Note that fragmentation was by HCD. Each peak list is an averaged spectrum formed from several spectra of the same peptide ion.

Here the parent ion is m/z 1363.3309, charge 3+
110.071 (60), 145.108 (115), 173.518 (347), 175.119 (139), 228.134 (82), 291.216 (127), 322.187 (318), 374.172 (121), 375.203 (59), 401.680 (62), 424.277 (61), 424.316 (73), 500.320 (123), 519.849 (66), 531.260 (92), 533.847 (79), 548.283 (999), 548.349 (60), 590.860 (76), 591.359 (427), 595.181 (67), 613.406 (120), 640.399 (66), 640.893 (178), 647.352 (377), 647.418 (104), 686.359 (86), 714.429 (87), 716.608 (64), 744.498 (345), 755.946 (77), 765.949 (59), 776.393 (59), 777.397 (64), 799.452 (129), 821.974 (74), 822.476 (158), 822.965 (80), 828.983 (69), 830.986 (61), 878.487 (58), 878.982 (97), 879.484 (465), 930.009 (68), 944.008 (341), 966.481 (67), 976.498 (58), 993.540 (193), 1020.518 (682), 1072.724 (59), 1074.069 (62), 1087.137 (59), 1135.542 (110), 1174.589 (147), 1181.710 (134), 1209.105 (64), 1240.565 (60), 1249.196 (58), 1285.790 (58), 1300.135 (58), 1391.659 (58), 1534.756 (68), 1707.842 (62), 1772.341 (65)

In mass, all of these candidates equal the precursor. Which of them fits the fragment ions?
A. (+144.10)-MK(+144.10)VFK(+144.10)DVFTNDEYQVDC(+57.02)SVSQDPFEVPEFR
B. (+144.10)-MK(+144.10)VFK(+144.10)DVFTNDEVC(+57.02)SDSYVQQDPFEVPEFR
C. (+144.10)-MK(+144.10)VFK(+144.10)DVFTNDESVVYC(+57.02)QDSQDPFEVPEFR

Final answer: B, (+144.10)-MK(+144.10)VFK(+144.10)DVFTNDEVC(+57.02)SDSYVQQDPFEVPEFR. Matched b and y ions stand at 18 for A, 21 for B and 18 for C.

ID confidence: very high, 99%
Peak identities:
175.119,y1
322.187,y2
548.283,y4
647.352,y5
776.393,y6
1020.518,y8
1135.542,y9
1391.659,y11
548.349,b2
647.418,b3
533.847,b5++
1181.710,b6
591.359,b6++
640.893,b7++
714.429,b8++
821.974,b10++
879.484,b11++
944.008,b12++
993.540,b13++
1174.589,b16++
1534.756,b22++
531.260,y4-NH3
755.946,b9-H2O++
1209.105,b17-H2O++
228.134,internal VQ
374.172,internal PFE
145.108,cleaved tag